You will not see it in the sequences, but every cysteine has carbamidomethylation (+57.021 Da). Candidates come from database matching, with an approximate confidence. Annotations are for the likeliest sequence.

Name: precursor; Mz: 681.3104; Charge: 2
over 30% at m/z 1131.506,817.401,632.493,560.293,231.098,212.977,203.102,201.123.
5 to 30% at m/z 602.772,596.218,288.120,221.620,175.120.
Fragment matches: [(175.120, "y1 +R"), (560.293, "y4 +AQW"), (817.401, "y6 +EQ"), (1131.506, "y9 +GEQ"), (231.098, "b2 +TE"), (288.120, "b3 +G"), (203.102, "a2")]
Call: TEGEQEQAQWR, 85%; alternatively something else, 15%
Calculated mass: 1360.6008 Da; Bonds covered: 5 of 10; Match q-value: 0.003; Order not shown by the fragments: T1-E2, E4-Q5, E6-Q7, A8-W10

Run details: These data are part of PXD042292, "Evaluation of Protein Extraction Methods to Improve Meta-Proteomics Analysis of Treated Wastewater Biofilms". The study compares protein extraction methods for metaproteomics of reclaimed water biofilms. Six methods (B-PER, RIPA, PreOmics, SDS, AllPrep, Urea) were tested on a mixed culture of four bacteria, and the best four were then applied to non-chlorinated and chlorinated treated wastewater effluent biofilms. The peptides result from digestion with trypsin. Measurements were performed with Q Exactive HF as the instrument.